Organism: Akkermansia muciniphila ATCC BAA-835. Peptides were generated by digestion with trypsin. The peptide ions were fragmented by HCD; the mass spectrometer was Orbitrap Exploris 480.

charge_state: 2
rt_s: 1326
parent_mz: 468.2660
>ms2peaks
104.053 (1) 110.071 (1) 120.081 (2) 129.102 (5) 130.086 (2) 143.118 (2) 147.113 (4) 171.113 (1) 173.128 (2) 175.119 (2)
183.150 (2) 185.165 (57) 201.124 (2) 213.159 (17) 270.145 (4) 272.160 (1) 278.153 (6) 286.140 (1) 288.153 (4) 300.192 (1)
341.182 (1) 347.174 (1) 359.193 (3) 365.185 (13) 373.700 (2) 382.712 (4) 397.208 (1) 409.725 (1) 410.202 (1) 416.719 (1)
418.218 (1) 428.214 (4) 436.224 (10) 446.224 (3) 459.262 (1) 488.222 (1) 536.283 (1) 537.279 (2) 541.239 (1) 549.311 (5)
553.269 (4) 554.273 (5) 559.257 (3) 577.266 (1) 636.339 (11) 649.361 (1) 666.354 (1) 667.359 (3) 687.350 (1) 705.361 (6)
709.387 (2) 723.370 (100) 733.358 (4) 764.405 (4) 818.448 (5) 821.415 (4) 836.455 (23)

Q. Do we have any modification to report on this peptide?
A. None.

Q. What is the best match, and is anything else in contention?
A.
* VLSSLASMK [0.99]

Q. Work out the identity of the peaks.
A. 104.05 immonium M, 129.10 y1-H2O, 130.09 y1-NH3, 147.11 y1, 173.13 internal-LS-CO, 185.17 a2, 201.12 internal-LS, 213.16 b2, 270.15 internal-LSS-H2O, 272.16 internal-SLA, 278.15 y2, 288.15 internal-LSS, 300.19 b3, 347.17 y3-H2O, 359.19 internal-SSLA, 365.19 y3, 409.73 y8-H2O²⁺, 436.22 y4, 459.26 parent-H2O²⁺, 549.31 y5, 636.34 y6, 705.36 y7-H2O, 723.37 y7, 818.45 y8-H2O, 836.46 y8